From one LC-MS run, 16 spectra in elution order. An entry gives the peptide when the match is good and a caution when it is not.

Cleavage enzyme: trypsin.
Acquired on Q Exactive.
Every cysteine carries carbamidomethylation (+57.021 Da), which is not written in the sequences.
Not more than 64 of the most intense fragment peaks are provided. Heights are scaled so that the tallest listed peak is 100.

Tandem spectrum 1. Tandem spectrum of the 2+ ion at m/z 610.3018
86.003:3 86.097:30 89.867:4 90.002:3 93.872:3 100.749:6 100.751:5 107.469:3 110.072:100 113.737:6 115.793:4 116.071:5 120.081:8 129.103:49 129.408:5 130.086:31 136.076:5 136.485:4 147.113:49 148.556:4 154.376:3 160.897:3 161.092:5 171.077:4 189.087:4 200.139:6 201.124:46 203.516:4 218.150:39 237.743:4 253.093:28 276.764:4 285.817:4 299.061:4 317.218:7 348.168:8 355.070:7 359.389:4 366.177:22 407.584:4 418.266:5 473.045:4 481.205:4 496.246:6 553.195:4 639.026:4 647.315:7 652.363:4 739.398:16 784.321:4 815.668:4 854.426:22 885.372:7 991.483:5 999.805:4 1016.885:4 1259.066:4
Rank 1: DIHDSFSTVAK (0.99)
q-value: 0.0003; Cleavage: one end was not made by the enzyme
Ions assigned:
86.003 3 ?
86.097 30 imm(L/I)
89.867 4 ?
90.002 3 ?
93.872 3 ?
100.749 6 ?
100.751 5 ?
107.469 3 ?
110.072 100 imm(H)
113.737 6 ?
115.793 4 ?
116.071 5 ?
120.081 8 imm(F)
129.103 49 y1-H2O
129.408 5 ?
130.086 31 y1-NH3
136.076 5 ?
136.485 4 ?
147.113 49 y1
148.556 4 ?
154.376 3 ?
160.897 3 ?
161.092 5 int ST-CO
171.077 4 int ST-H2O
189.087 4 int ST
200.139 6 y2-H2O
201.124 46 a2
203.516 4 ?
218.150 39 y2
237.743 4 ?
253.093 28 int HD
276.764 4 ?
285.817 4 ?
299.061 4 ?
317.218 7 y3
348.168 8 b3-H2O
355.070 7 ?
359.389 4 ?
366.177 22 b3
407.584 4 ?
418.266 5 y4
473.045 4 ?
481.205 4 b4
496.246 6 y9^2+
553.195 4 ?
639.026 4 ?
647.315 7 ?
652.363 4 y6
739.398 16 y7
784.321 4 b7-H2O
815.668 4 ?
854.426 22 y8
885.372 7 b8-H2O
991.483 5 y9
999.805 4 ?
1016.885 4 ?
1259.066 4 ?

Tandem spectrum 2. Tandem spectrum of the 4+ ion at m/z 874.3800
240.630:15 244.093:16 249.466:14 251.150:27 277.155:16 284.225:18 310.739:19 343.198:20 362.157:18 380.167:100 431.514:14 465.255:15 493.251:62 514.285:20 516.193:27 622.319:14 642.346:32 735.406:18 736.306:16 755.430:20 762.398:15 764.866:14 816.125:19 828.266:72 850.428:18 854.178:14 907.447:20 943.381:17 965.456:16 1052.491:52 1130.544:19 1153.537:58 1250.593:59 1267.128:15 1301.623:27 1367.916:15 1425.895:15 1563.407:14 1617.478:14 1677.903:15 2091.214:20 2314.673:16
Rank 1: ENPN[+0.9840]GQDASHAHPDLEAQDDTPTSDDLEQFAK picked at isotope +1 (0.80)
Ions assigned:
240.630 15 ?
244.093 16 b2
249.466 14 ?
251.150 27 ?
277.155 16 ?
284.225 18 ?
310.739 19 ?
343.198 20 ?
362.157 18 ?
380.167 100 ?
431.514 14 ?
465.255 15 ?
493.251 62 ?
514.285 20 ?
516.193 27 int PTSDD
622.319 14 y5
642.346 32 ?
735.406 18 y6
736.306 16 ?
755.430 20 ?
762.398 15 ?
764.866 14 ?
816.125 19 ?
828.266 72 ?
850.428 18 y7
854.178 14 ?
907.447 20 ?
943.381 17 ?
965.456 16 y8
1052.491 52 y9
1130.544 19 ?
1153.537 58 y10
1250.593 59 y11
1267.128 15 ?
1301.623 27 ?
1367.916 15 ?
1425.895 15 ?
1563.407 14 ?
1617.478 14 ?
1677.903 15 ?
2091.214 20 ?
2314.673 16 ?

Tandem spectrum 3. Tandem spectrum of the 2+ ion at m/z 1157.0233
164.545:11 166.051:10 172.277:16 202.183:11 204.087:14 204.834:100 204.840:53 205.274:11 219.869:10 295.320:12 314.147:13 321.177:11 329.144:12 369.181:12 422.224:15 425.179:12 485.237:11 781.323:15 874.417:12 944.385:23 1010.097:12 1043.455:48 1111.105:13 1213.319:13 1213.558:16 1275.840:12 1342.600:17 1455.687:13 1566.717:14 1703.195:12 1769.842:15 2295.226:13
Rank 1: VDNSEGQQIEAVVYDEDTSSK (0.90)
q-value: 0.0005; Cleavage: one end was not made by the enzyme
Ions assigned:
164.545 11 ?
166.051 10 ?
172.277 16 ?
202.183 11 ?
204.087 14 ?
204.834 100 ?
204.840 53 ?
205.274 11 ?
219.869 10 ?
295.320 12 ?
314.147 13 int GQQ
321.177 11 y3
329.144 12 b3
369.181 12 ?
422.224 15 y4
425.179 12 ?
485.237 11 ?
781.323 15 y7
874.417 12 ?
944.385 23 y8
1010.097 12 ?
1043.455 48 y9
1111.105 13 ?
1213.319 13 ?
1213.558 16 y11
1275.840 12 ?
1342.600 17 y12
1455.687 13 y13
1566.717 14 y14-NH3
1703.195 12 ?
1769.842 15 ?
2295.226 13 ?

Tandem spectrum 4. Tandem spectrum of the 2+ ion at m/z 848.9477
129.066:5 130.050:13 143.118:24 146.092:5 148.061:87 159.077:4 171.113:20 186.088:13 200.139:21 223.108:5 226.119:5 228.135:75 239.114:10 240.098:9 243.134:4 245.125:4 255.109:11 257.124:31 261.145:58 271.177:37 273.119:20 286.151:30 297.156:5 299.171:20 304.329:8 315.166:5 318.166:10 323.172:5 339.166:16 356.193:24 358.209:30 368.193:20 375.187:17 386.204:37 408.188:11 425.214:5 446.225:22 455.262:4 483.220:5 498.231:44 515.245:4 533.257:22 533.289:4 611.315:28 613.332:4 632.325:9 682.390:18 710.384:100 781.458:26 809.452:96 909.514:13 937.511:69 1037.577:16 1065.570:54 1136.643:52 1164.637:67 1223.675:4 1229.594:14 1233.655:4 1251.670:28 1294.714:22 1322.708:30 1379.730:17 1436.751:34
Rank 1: REPDLVVQQVSAGGLE (0.99)
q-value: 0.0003; Cleavage: one end was not made by the enzyme
Ions assigned:
129.066 5 int AG
130.050 13 y1-H2O
143.118 24 int GL-CO
146.092 5 ?
148.061 87 y1
159.077 4 int SA
171.113 20 int GL
186.088 13 int AGG
200.139 21 int VQ-CO
223.108 5 ?
226.119 5 ?
228.135 75 int VQ
239.114 10 ?
240.098 9 ?
243.134 4 y2-H2O
245.125 4 ?
255.109 11 ?
257.124 31 int QQ
261.145 58 y2
271.177 37 ?
273.119 20 int SAGG
286.151 30 b2
297.156 5 int QVS-H2O
299.171 20 int AGGL
304.329 8 ?
315.166 5 int QVS
318.166 10 y3
323.172 5 ?
339.166 16 ?
356.193 24 int VQQ
358.209 30 ?
368.193 20 ?
375.187 17 y4
386.204 37 int QVSA
408.188 11 ?
425.214 5 ?
446.225 22 y5
455.262 4 int VVQQ
483.220 5 ?
498.231 44 b4
515.245 4 y6-H2O
533.257 22 y6
533.289 4 b9^2+
611.315 28 b5
613.332 4 ?
632.325 9 y7
682.390 18 a6
710.384 100 b6
781.458 26 a7
809.452 96 b7
909.514 13 a8
937.511 69 b8
1037.577 16 a9
1065.570 54 b9
1136.643 52 a10
1164.637 67 b10
1223.675 4 a11
1229.594 14 ?
1233.655 4 b11-H2O
1251.670 28 b11
1294.714 22 a12
1322.708 30 b12
1379.730 17 b13
1436.751 34 b14

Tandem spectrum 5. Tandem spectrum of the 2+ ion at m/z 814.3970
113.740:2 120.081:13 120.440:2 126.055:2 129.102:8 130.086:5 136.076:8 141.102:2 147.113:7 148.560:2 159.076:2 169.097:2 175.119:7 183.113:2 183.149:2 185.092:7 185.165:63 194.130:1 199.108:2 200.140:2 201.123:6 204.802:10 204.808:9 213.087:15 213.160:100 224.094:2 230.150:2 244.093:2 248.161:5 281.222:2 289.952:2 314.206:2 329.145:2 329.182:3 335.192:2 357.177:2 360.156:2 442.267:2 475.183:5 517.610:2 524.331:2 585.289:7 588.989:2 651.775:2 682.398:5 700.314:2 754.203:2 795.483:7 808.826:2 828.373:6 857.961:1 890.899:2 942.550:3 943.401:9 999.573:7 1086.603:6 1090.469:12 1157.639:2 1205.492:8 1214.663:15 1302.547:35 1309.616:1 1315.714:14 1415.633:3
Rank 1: LVIPDFN[+0.9840]QDSYSTK (0.98)
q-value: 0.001
Ions assigned:
113.740 2 ?
120.081 13 imm(F)
120.440 2 ?
126.055 2 ?
129.102 8 y1-H2O
130.086 5 y1-NH3
136.076 8 imm(Y)
141.102 2 ?
147.113 7 y1
148.560 2 ?
159.076 2 ?
169.097 2 ?
175.119 7 ?
183.113 2 ?
183.149 2 ?
185.092 7 int PD-CO
185.165 63 a2
194.130 1 ?
199.108 2 ?
200.140 2 ?
201.123 6 ?
204.802 10 ?
204.808 9 ?
213.087 15 int PD
213.160 100 b2
224.094 2 ?
230.150 2 y2-H2O
244.093 2 int N[+0.9840]Q
248.161 5 y2
281.222 2 ?
289.952 2 ?
314.206 2 ?
329.145 2 ?
329.182 3 ?
335.192 2 y3
357.177 2 ?
360.156 2 int PDF
442.267 2 ?
475.183 5 int PDFN[+0.9840]
517.610 2 ?
524.331 2 ?
585.289 7 y5
588.989 2 ?
651.775 2 y11^2+
682.398 5 ?
700.314 2 y6
754.203 2 ?
795.483 7 ?
808.826 2 ?
828.373 6 y7
857.961 1 ?
890.899 2 ?
942.550 3 ?
943.401 9 y8
999.573 7 ?
1086.603 6 ?
1090.469 12 y9
1157.639 2 ?
1205.492 8 y10
1214.663 15 ?
1302.547 35 y11
1309.616 1 ?
1315.714 14 ?
1415.633 3 y12

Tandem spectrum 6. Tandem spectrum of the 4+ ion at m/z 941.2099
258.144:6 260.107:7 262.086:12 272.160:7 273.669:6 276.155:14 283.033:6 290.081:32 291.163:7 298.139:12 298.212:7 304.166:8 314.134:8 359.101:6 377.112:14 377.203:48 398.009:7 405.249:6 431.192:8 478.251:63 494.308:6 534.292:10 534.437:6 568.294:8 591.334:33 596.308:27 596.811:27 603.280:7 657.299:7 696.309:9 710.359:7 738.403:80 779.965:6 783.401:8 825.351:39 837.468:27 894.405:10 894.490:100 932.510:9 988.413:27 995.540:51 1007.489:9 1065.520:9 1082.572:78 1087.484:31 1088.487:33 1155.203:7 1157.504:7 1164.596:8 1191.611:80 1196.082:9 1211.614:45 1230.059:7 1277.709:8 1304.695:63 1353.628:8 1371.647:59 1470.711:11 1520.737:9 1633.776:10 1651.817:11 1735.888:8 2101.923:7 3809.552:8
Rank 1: VALSHTRD[+14.0157]PAEIPFGEHGAEYVCESTGVFLTTEK (0.20); or VALSHTR[+14.0157]DPAEIPFGEHGAEYVCESTGVFLTTEK (0.10); or VALSHTRDPAE[+14.0157]IPFGEHGAEYVCESTGVFLTTEK (0.05)
Localization is not certain.
Ions assigned (top candidate):
258.144 6 y2-H2O
260.107 7 int VC
262.086 12 int CE-CO
272.160 7 int ALS
273.669 6 ?
276.155 14 y2
283.033 6 ?
290.081 32 int CE
291.163 7 ?
298.139 12 int D[+14.0157]PA
298.212 7 ?
304.166 8 int GVF
314.134 8 ?
359.101 6 int CES-H2O
377.112 14 int CES
377.203 48 y3
398.009 7 ?
405.249 6 ?
431.192 8 int PFGE
478.251 63 y4
494.308 6 ?
534.292 10 ?
534.437 6 ?
568.294 8 ?
591.334 33 y5
596.308 27 b11^2+
596.811 27 b11^2+ iso1
603.280 7 ?
657.299 7 ?
696.309 9 ?
710.359 7 ?
738.403 80 y6
779.965 6 ?
783.401 8 ?
825.351 39 ?
837.468 27 y7
894.405 10 ?
894.490 100 ?
932.510 9 ?
988.413 27 ?
995.540 51 y9
1007.489 9 ?
1065.520 9 ?
1082.572 78 y10
1087.484 31 ?
1088.487 33 ?
1155.203 7 ?
1157.504 7 ?
1164.596 8 ?
1191.611 80 b11
1196.082 9 b22^2+
1211.614 45 y11
1230.059 7 ?
1277.709 8 ?
1304.695 63 b12
1353.628 8 y12-H2O
1371.647 59 y12
1470.711 11 y13
1520.737 9 ?
1633.776 10 y14
1651.817 11 ?
1735.888 8 ?
2101.923 7 ?
3809.552 8 ?

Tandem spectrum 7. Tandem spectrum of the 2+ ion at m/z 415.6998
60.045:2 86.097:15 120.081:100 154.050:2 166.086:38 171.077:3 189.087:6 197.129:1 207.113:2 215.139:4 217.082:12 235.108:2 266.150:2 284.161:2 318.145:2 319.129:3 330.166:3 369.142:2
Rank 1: SEITSFF (0.80)
Ions assigned:
60.045 2 a1
86.097 15 imm(L/I)
120.081 100 imm(F)
154.050 2 ?
166.086 38 y1
171.077 3 ?
189.087 6 a2
197.129 1 int IT-H2O
207.113 2 int SF-CO
215.139 4 int IT
217.082 12 b2
235.108 2 int SF
266.150 2 ?
284.161 2 ?
318.145 2 ?
319.129 3 ?
330.166 3 b3
369.142 2 ?

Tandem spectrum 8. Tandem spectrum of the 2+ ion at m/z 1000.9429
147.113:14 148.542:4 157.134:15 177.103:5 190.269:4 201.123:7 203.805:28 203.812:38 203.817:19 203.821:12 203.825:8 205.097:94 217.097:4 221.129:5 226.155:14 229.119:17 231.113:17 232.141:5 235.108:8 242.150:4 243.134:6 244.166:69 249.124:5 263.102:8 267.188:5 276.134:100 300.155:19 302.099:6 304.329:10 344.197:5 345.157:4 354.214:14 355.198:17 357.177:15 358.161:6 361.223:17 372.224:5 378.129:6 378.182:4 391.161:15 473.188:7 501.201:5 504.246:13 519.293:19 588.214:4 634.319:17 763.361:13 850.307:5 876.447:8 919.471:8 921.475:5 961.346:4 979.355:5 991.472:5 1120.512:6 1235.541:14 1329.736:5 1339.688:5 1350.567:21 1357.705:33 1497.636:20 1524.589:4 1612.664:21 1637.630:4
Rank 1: FGALN[+0.9840]FDDEDLEDFQPK (0.99)
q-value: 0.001
Ions assigned:
147.113 14 y1
148.542 4 ?
157.134 15 ?
177.103 5 a2
190.269 4 ?
201.123 7 int LN[+0.9840]-CO
203.805 28 ?
203.812 38 ?
203.817 19 ?
203.821 12 ?
203.825 8 ?
205.097 94 b2
217.097 4 ?
221.129 5 ?
226.155 14 y2-H2O
229.119 17 int LN[+0.9840]
231.113 17 ?
232.141 5 ?
235.108 8 int N[+0.9840]F-CO
242.150 4 int GAL
243.134 6 int LE
244.166 69 y2
249.124 5 ?
263.102 8 int N[+0.9840]F
267.188 5 ?
276.134 100 b3
300.155 19 int ALN[+0.9840]
302.099 6 ?
304.329 10 ?
344.197 5 ?
345.157 4 ?
354.214 14 y3-H2O
355.198 17 y3-NH3
357.177 15 int GALN[+0.9840]
358.161 6 int EDL
361.223 17 ?
372.224 5 y3
378.129 6 int N[+0.9840]FD
378.182 4 ?
391.161 15 int DFQ
473.188 7 int DEDL
501.201 5 ?
504.246 13 b5
519.293 19 y4
588.214 4 ?
634.319 17 y5
763.361 13 y6
850.307 5 ?
876.447 8 y7
919.471 8 ?
921.475 5 ?
961.346 4 ?
979.355 5 ?
991.472 5 y8
1120.512 6 y9
1235.541 14 y10
1329.736 5 ?
1339.688 5 ?
1350.567 21 y11
1357.705 33 ?
1497.636 20 y12
1524.589 4 ?
1612.664 21 y13
1637.630 4 ?

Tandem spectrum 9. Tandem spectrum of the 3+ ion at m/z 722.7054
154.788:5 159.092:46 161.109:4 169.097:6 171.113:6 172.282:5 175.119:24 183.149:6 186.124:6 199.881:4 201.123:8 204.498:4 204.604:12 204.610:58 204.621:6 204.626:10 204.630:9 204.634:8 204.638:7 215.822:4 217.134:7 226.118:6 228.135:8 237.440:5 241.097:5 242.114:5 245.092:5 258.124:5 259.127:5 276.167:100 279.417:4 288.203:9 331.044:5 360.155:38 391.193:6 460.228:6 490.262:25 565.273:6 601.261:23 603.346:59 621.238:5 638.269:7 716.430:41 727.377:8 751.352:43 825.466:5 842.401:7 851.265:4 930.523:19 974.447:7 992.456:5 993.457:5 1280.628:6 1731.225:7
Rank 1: WADQHIPGSPFDVLIVD[+14.0157]SR (0.55); or WADQHIPGSPFDVLIVDSR[+14.0157] (0.20)
Localization is not certain.
Ions assigned (top candidate):
154.788 5 ?
159.092 46 imm(W)
161.109 4 ?
169.097 6 ?
171.113 6 ?
172.282 5 ?
175.119 24 y1
183.149 6 ?
186.124 6 ?
199.881 4 ?
201.123 8 ?
204.498 4 ?
204.604 12 ?
204.610 58 ?
204.621 6 ?
204.626 10 ?
204.630 9 ?
204.634 8 ?
204.638 7 ?
215.822 4 ?
217.134 7 ?
226.118 6 ?
228.135 8 ?
237.440 5 ?
241.097 5 ?
242.114 5 int PGS
245.092 5 ?
258.124 5 b2
259.127 5 ?
276.167 100 ?
279.417 4 ?
288.203 9 ?
331.044 5 ?
360.155 38 int PFD
391.193 6 y3
460.228 6 ?
490.262 25 y4
565.273 6 ?
601.261 23 int PGSPFD
603.346 59 y5
621.238 5 b5-NH3
638.269 7 b5
716.430 41 y6
727.377 8 ?
751.352 43 b6
825.466 5 ?
842.401 7 ?
851.265 4 ?
930.523 19 y8
974.447 7 b9-H2O
992.456 5 b9
993.457 5 b9 iso1
1280.628 6 ?
1731.225 7 ?

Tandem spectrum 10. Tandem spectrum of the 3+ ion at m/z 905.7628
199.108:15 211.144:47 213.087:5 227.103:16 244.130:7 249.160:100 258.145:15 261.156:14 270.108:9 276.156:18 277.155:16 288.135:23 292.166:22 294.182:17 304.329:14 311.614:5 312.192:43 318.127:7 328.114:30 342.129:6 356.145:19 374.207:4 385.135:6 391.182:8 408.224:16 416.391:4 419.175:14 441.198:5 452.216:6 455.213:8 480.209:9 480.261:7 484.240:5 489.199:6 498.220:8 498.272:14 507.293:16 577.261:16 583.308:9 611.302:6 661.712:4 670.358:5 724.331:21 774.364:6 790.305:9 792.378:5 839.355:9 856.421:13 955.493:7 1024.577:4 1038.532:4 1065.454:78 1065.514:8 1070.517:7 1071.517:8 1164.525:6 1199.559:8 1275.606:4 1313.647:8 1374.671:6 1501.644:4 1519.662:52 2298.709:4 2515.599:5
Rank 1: no confident match

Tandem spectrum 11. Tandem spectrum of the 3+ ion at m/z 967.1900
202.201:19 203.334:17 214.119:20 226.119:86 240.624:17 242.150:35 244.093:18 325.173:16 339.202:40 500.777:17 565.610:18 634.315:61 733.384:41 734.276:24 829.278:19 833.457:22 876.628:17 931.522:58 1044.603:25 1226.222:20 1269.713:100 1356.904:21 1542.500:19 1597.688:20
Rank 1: LQDVFNTVGTEAIQLPQIVVVGAQSSGK picked at isotope +1 (0.50); or LQDVFN[+0.9840]TVGTEAIQLPQIVVVGAQSSGK (0.05)
Either deamidation, or the instrument picked a heavier isotope.
Ions assigned (top candidate):
202.201 19 ?
203.334 17 ?
214.119 20 ?
226.119 86 int PQ
240.624 17 ?
242.150 35 b2
244.093 18 int QD
325.173 16 ?
339.202 40 int QLP
500.777 17 ?
565.610 18 ?
634.315 61 y7
733.384 41 y8
734.276 24 ?
829.278 19 ?
833.457 22 ?
876.628 17 ?
931.522 58 y10
1044.603 25 y11
1226.222 20 ?
1269.713 100 y13
1356.904 21 ?
1542.500 19 ?
1597.688 20 ?

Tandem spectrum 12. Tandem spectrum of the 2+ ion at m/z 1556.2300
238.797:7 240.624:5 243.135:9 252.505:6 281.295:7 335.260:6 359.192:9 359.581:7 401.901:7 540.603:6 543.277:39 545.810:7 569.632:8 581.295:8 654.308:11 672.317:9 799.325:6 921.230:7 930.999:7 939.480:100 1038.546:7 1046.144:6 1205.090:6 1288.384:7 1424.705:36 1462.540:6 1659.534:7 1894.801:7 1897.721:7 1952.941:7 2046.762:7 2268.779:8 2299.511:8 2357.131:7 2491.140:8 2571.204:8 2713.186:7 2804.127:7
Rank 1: NASNYFAEIEQSAFNPASMVPGIEPSPDK picked at isotope +1 (0.60)
Ions assigned:
238.797 7 ?
240.624 5 ?
243.135 9 int EI
252.505 6 ?
281.295 7 ?
335.260 6 ?
359.192 9 y3
359.581 7 ?
401.901 7 ?
540.603 6 ?
543.277 39 y5
545.810 7 ?
569.632 8 ?
581.295 8 int PGIEPS
654.308 11 y6-H2O
672.317 9 y6
799.325 6 ?
921.230 7 ?
930.999 7 ?
939.480 100 y9
1038.546 7 y10
1046.144 6 ?
1205.090 6 ?
1288.384 7 ?
1424.705 36 y14
1462.540 6 ?
1659.534 7 ?
1894.801 7 ?
1897.721 7 ?
1952.941 7 ?
2046.762 7 ?
2268.779 8 ?
2299.511 8 ?
2357.131 7 ?
2491.140 8 ?
2571.204 8 ?
2713.186 7 ?
2804.127 7 ?

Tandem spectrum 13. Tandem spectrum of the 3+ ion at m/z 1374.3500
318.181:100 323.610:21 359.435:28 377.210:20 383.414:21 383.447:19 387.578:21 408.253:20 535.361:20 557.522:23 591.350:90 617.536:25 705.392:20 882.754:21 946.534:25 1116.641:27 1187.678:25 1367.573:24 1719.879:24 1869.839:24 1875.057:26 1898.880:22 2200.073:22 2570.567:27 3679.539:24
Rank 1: GFLAYTEDQVVSSDFISDTHSSVFDALAGIQLNPTFVK picked at isotope +2 (0.60)
Ions assigned:
318.181 100 b3
323.610 21 ?
359.435 28 ?
377.210 20 ?
383.414 21 ?
383.447 19 ?
387.578 21 ?
408.253 20 ?
535.361 20 ?
557.522 23 ?
591.350 90 y5
617.536 25 ?
705.392 20 y6
882.754 21 ?
946.534 25 y8
1116.641 27 y10
1187.678 25 y11
1367.573 24 ?
1719.879 24 ?
1869.839 24 ?
1875.057 26 ?
1898.880 22 ?
2200.073 22 ?
2570.567 27 ?
3679.539 24 ?

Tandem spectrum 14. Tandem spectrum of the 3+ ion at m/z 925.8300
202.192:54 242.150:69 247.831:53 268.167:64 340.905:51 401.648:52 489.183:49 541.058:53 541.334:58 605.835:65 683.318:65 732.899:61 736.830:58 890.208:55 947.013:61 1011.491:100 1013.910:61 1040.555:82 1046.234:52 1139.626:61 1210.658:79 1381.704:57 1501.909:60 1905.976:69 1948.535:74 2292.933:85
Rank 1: TRLCELPVAVAAIQQLSQIYNCVK picked at isotope +1 (0.60)
Ions assigned:
202.192 54 ?
242.150 69 int AVA
247.831 53 ?
268.167 64 int PVA
340.905 51 ?
401.648 52 ?
489.183 49 ?
541.058 53 ?
541.334 58 ?
605.835 65 b11^2+
683.318 65 y5
732.899 61 ?
736.830 58 ?
890.208 55 ?
947.013 61 ?
1011.491 100 y8
1013.910 61 ?
1040.555 82 b9
1046.234 52 ?
1139.626 61 b10
1210.658 79 b11
1381.704 57 ?
1501.909 60 ?
1905.976 69 ?
1948.535 74 ?
2292.933 85 ?

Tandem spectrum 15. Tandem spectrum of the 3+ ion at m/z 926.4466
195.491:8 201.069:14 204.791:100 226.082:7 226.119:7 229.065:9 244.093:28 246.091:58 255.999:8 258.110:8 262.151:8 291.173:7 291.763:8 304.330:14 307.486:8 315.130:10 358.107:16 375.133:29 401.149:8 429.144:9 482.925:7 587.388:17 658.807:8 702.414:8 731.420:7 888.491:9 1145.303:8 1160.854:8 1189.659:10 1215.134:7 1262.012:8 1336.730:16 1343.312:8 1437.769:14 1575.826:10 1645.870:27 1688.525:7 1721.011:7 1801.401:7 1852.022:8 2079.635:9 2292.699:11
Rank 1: MNEAGESDQAVAHTFTSIWDVLLSR (0.90)
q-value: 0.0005; Cleavage: one end was not made by the enzyme
Ions assigned:
195.491 8 ?
201.069 14 ?
204.791 100 ?
226.082 7 ?
226.119 7 ?
229.065 9 b2-NH3
244.093 28 ?
246.091 58 b2
255.999 8 ?
258.110 8 int EAG
262.151 8 y2
291.173 7 ?
291.763 8 ?
304.330 14 ?
307.486 8 ?
315.130 10 int NEA
358.107 16 b3-NH3
375.133 29 b3
401.149 8 ?
429.144 9 b4-NH3
482.925 7 ?
587.388 17 y5
658.807 8 ?
702.414 8 y6
731.420 7 ?
888.491 9 y7
1145.303 8 ?
1160.854 8 ?
1189.659 10 y10
1215.134 7 ?
1262.012 8 ?
1336.730 16 y11
1343.312 8 ?
1437.769 14 y12
1575.826 10 ?
1645.870 27 y14
1688.525 7 ?
1721.011 7 ?
1801.401 7 ?
1852.022 8 ?
2079.635 9 ?
2292.699 11 ?

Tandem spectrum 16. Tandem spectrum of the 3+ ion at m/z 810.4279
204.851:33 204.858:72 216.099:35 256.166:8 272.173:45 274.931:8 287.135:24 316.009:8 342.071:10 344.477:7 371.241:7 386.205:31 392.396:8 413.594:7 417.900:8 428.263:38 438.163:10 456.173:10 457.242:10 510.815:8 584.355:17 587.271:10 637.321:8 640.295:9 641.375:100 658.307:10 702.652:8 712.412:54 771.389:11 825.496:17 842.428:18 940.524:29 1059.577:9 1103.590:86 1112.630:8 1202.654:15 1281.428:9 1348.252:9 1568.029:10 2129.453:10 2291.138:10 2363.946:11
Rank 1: EAADSLALAVSQAVYDLAGGVGVRP (0.75)
Ions assigned:
204.851 33 ?
204.858 72 ?
216.099 35 int SQ
256.166 8 int ALA
272.173 45 y2
274.931 8 ?
287.135 24 int SQA
316.009 8 ?
342.071 10 ?
344.477 7 ?
371.241 7 y3
386.205 31 int AVSQ
392.396 8 ?
413.594 7 ?
417.900 8 ?
428.263 38 y4
438.163 10 ?
456.173 10 b5-H2O
457.242 10 ?
510.815 8 ?
584.355 17 y6
587.271 10 b6
637.321 8 ?
640.295 9 b7-H2O
641.375 100 y7
658.307 10 b7
702.652 8 ?
712.412 54 y8
771.389 11 b8
825.496 17 y9
842.428 18 b9
940.524 29 y10
1059.577 9 ?
1103.590 86 y11
1112.630 8 ?
1202.654 15 y12
1281.428 9 ?
1348.252 9 ?
1568.029 10 ?
2129.453 10 ?
2291.138 10 ?
2363.946 11 ?